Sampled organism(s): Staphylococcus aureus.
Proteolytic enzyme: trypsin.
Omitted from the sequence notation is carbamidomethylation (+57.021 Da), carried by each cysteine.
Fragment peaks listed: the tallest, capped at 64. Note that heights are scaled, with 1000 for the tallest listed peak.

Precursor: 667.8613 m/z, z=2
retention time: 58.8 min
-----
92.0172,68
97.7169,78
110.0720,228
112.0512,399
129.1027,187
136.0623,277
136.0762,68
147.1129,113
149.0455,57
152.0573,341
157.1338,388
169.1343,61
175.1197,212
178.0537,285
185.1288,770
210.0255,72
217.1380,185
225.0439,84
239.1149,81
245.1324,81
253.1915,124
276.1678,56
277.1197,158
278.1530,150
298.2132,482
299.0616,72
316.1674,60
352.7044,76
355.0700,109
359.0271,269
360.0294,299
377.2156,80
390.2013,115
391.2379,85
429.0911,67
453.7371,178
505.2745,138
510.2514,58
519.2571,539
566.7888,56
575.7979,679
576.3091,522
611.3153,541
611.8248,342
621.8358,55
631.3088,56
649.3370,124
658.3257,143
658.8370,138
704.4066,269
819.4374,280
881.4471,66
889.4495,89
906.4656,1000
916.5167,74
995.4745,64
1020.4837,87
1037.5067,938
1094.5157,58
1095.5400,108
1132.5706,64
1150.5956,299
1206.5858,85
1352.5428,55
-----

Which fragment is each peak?
175.1197 y_1 | 276.1678 y_2 | 377.2156 y_3 | 505.2745 y_4 | 576.3091 y_5 | 704.4066 y_6 | 352.7044 y_6++ | 819.4374 y_7 | 906.4656 y_8 | 453.7371 y_8++ | 1037.5067 y_9 | 519.2571 y_9++ | 1150.5956 y_10 | 575.7979 y_10++ | 611.3153 y_11++ | 185.1288 b_2 | 298.2132 b_3 | 631.3088 b_6 | 1020.4837 y_9-NH3 | 510.2514 y_9-H2O++ | 1132.5706 y_10-H2O | 566.7888 y_10-H2O++ | 157.1338 a_2 | 217.1380 int. IM-CO | 245.1324 int. IM | 316.1674 int. AIM

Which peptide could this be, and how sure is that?
IAIMSDKAQTTR
Estimated probability: 0.99

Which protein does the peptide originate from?
GTPase Era (era, P64084), residues 31 to 42.